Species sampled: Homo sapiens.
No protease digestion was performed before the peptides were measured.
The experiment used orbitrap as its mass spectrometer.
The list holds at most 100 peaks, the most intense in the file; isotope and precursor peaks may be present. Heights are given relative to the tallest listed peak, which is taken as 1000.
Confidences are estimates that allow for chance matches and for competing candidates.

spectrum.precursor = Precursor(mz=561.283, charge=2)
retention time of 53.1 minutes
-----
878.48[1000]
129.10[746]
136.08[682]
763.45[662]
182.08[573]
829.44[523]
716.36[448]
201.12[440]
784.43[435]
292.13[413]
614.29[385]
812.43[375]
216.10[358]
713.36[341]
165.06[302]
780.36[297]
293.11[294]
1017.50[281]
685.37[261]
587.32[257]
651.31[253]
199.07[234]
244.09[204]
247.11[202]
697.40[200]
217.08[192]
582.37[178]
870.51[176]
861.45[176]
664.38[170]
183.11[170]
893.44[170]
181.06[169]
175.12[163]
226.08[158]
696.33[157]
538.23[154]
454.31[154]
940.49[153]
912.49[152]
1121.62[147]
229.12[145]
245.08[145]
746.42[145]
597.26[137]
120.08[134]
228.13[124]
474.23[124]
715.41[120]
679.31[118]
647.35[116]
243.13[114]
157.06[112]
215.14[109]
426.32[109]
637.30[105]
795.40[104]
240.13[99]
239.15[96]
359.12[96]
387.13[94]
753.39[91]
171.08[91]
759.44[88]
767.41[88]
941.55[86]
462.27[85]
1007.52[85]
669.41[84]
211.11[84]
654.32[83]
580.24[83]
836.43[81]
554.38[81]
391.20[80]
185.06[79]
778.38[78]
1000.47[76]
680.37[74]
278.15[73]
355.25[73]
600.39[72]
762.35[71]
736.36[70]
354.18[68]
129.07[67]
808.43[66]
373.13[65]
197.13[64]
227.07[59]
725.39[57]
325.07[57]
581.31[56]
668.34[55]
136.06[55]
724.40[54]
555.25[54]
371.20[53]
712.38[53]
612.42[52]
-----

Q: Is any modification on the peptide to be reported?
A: No, there is none to report.

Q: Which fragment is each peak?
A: 182.08 = y_1 +Y, 664.38 = y_5, 763.45 = y_6 +V, 878.48 = y_7 +D, 1007.52 = y_8 +E, 244.09 = b_2 +NE, 359.12 = b_3 +D, 614.29 = b_5 +VR, 713.36 = b_6 +V, 812.43 = b_7 +V, 940.49 = b_8 +Q, 292.13 = y_2-H2O, 293.11 = y_2-NH3, 391.20 = y_3-H2O, 647.35 = y_5-NH3, 746.42 = y_6-NH3, 861.45 = y_7-NH3, 226.08 = b_2-H2O, 227.07 = b_2-NH3, 597.26 = b_5-NH3, 696.33 = b_6-NH3, 795.40 = b_7-NH3, 216.10 = a_2, 685.37 = a_6, 784.43 = a_7, 912.49 = a_8, 355.25 = VRV internal, 371.20 = DVR internal, 454.31 = VRVV internal, 136.08 = imm. Y

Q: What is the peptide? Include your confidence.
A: NEDVRVVQY
Est. probability: 99%

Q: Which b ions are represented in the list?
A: b2, b3, b5, b6, b7 and b8.

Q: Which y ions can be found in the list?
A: y1, y5, y6, y7 and y8.